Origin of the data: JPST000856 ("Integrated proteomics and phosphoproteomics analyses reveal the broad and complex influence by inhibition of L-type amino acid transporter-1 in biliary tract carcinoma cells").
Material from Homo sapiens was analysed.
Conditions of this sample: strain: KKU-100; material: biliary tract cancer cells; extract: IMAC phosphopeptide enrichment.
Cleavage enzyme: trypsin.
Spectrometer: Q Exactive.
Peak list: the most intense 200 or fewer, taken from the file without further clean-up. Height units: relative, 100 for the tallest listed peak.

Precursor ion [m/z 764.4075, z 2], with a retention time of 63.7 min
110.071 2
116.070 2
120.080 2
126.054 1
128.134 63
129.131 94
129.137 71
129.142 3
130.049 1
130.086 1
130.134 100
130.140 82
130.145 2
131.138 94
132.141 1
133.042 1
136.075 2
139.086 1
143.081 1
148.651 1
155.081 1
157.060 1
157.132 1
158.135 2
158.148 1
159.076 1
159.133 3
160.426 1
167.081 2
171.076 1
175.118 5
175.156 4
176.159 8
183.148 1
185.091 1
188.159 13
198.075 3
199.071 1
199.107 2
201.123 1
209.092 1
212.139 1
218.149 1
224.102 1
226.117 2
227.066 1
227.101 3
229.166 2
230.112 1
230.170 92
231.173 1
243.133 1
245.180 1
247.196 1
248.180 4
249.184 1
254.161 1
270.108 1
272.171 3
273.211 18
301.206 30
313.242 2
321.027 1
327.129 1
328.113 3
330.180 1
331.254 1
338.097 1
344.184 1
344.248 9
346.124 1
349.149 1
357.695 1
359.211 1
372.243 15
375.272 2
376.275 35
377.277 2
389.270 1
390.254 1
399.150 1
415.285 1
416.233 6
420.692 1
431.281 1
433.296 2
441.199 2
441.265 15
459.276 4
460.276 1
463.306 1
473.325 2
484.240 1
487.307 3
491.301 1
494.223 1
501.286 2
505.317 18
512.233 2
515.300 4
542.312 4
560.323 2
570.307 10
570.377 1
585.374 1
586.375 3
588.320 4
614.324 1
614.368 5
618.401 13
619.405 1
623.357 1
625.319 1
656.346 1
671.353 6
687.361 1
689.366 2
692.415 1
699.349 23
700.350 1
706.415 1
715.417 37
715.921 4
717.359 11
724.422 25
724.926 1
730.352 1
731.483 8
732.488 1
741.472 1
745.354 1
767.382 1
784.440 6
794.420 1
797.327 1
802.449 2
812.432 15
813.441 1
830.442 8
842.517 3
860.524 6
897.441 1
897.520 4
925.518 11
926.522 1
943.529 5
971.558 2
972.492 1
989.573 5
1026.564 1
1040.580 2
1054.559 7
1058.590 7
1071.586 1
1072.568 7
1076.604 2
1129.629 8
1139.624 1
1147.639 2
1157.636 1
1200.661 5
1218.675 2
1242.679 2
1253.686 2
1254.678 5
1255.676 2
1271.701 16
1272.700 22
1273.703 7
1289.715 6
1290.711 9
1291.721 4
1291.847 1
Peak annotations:
130.134  tag reporter
129.131  tag reporter
131.138  tag reporter
230.170  intact tag
130.140  tag reporter
129.137  tag reporter
128.134  tag reporter
715.417  precursor-H3PO4++
376.275  y1
301.206  b1
699.349  b5-H3PO4
505.317  y2
273.211  a1
812.432  b6-H3PO4
441.265  b3-H3PO4
372.243  b2
618.401  y3
925.518  b7-H3PO4
570.307  b4-H3PO4
344.248  a2
731.483  y4
1129.629  y8-H3PO4
1054.559  b8-H3PO4
1058.590  y7-H3PO4
860.524  y5
989.573  y6
715.921  precursor-H3PO4++ isotope
487.307  y2-H2O
842.517  y5-H2O
129.142  tag reporter
971.558  y6-H2O
377.277  y1 isotope
130.145  tag reporter
243.133  internal-EL
231.173  intact tag isotope
797.327  b5
813.441  b6-H3PO4 isotope
700.350  b5-H3PO4 isotope
926.522  b7-H3PO4 isotope
619.405  y3 isotope
132.141  tag reporter isotope
732.488  y4 isotope
Candidate sequences:
- (tmt)-AAS(ph)EELLEK(tmt) [0.99]
Modifications: a TMT 6/10/11-plex tag on the N-terminus, phosphorylation on S3 and a TMT 6/10/11-plex tag on K9; Elemental formula: C58[13C]8H113N12[15N]2O24P; Monoisotopic mass: 1526.7999 Da; Mass error: +0.4 ppm; Bonds covered: 8 of 8; Protein match: FYVE, RhoGEF and PH domain-containing protein 6 (FGD6, Q6ZV73); Species: Homo sapiens; Observed mass: 1526.800 Da; Residues whose order the peaks leave open: none